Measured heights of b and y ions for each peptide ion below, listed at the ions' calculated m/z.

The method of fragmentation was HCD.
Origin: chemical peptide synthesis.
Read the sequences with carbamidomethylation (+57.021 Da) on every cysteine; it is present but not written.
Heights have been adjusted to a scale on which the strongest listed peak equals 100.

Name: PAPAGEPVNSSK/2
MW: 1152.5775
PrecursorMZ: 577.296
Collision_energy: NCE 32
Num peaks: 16
147.113 3 y_1+
169.097 37 b_2+
234.145 2 y_2+
266.150 2 b_3+
321.177 3 y_3+
337.187 2 b_4+
435.220 6 y_4+
493.251 100 y_10++
523.251 2 b_6+
528.770 9 y_11++
631.341 42 y_6+
760.384 3 y_7+
817.405 35 y_8+
888.442 28 y_9+
985.495 35 y_10+
1056.532 4 y_11+

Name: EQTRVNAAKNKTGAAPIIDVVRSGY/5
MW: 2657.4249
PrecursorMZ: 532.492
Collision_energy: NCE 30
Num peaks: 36
182.081 23 y_1+
239.103 2 y_2+
258.108 4 b_2+
291.156 3 y_5++
326.135 3 y_3+
340.690 6 y_6++
364.688 1 b_6++
398.203 2 y_7++
400.206 4 b_7++
435.725 2 b_8++
454.745 2 y_8++
482.236 33 y_4+
499.773 1 b_9++
511.287 3 y_9++
514.278 10 b_15+++
546.629 40 b_16+++
554.305 1 y_16+++
556.794 2 b_10++
581.304 100 y_5+
584.323 34 b_17+++
614.326 7 b_5+
620.841 2 b_11++
622.018 3 b_18+++
660.360 27 b_19+++
671.365 7 b_12++
680.373 42 y_6+
682.376 5 y_20+++
693.383 2 b_20+++
735.395 4 b_14++
770.913 32 b_15++
795.400 97 y_7+
819.440 3 b_16++
870.443 5 b_8+
875.982 17 b_17++
908.484 10 y_8+
990.037 2 b_19++

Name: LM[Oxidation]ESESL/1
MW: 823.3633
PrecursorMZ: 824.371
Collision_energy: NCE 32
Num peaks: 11
132.102 4 y_1+
219.134 15 y_2+
261.127 100 b_2+
348.177 3 y_3+
390.169 54 b_3+
435.209 2 y_4+
477.201 28 b_4+
564.251 6 y_5+
606.244 9 b_5+
693.276 5 b_6+
711.287 3 y_6+

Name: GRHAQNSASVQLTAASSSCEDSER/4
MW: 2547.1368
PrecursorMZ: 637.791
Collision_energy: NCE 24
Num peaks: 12
450.901 33 b_13+++
498.259 33 b_15+++
568.781 100 b_11++
625.323 67 b_12++
635.263 33 y_5+
638.634 100 b_19+++
711.366 33 b_14++
746.884 33 b_15++
795.294 33 y_6+
882.326 67 y_7+
969.358 67 y_8+
1056.390 67 y_9+

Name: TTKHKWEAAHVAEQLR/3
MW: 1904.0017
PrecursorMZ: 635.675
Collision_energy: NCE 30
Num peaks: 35
175.119 7 y_1+
203.103 6 b_2+
288.203 2 y_2+
331.198 5 b_3+
416.262 9 y_3+
426.738 40 y_7++
456.240 2 b_7++
462.257 8 y_8++
468.257 4 b_4+
491.759 3 b_8++
497.775 11 y_9++
527.277 11 b_9++
545.304 16 y_4+
562.296 7 y_10++
595.807 51 b_10++
616.341 100 y_5+
645.341 25 b_11++
655.336 26 y_11++
680.860 6 b_12++
715.410 63 y_6+
719.383 37 y_12++
745.381 3 b_13++
782.431 2 b_6+
787.913 43 y_13++
809.410 4 b_14++
851.960 12 y_14++
852.469 28 y_7+
865.952 1 b_15++
911.473 3 b_7+
923.506 7 y_8+
982.510 2 b_8+
994.543 6 y_9+
1053.548 11 b_9+
1123.585 5 y_10+
1309.665 8 y_11+

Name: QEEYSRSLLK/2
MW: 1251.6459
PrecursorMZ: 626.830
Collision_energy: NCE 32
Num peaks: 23
147.113 100 y_1+
258.108 31 b_2+
260.197 50 y_2+
352.227 1 y_6++
373.281 4 y_3+
387.151 12 b_3+
433.758 13 y_7++
440.693 5 b_7++
460.313 8 y_4+
497.235 6 b_8++
498.280 17 y_8++
550.214 2 b_4+
553.777 49 b_9++
562.801 17 y_9++
616.414 11 y_5+
703.446 39 y_6+
793.348 2 b_6+
866.509 53 y_7+
880.380 10 b_7+
993.464 28 b_8+
995.552 89 y_8+
1106.548 42 b_9+
1124.595 25 y_9+

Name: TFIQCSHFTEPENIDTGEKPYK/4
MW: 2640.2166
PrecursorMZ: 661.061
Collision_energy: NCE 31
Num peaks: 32
147.113 14 y_1+
249.123 100 b_2+
310.176 6 y_2+
361.198 3 y_6++
362.207 9 b_3+
407.229 46 y_3+
411.721 29 y_7++
464.233 6 y_12+++
469.235 14 y_8++
525.777 9 y_9++
535.324 17 y_4+
582.798 11 y_10++
626.277 9 b_10++
664.366 3 y_5+
695.846 43 y_12++
717.993 9 y_18+++
721.388 26 y_6+
760.679 9 y_19+++
798.374 26 y_20+++
810.891 3 y_14++
822.436 46 y_7+
847.397 3 y_21+++
874.388 9 b_7+
884.425 6 y_15++
937.463 83 y_8+
952.955 3 y_16++
1050.547 14 y_9+
1076.486 11 y_18++
1164.589 14 y_10+
1251.546 9 b_10+
1293.632 3 y_11+
1390.685 6 y_12+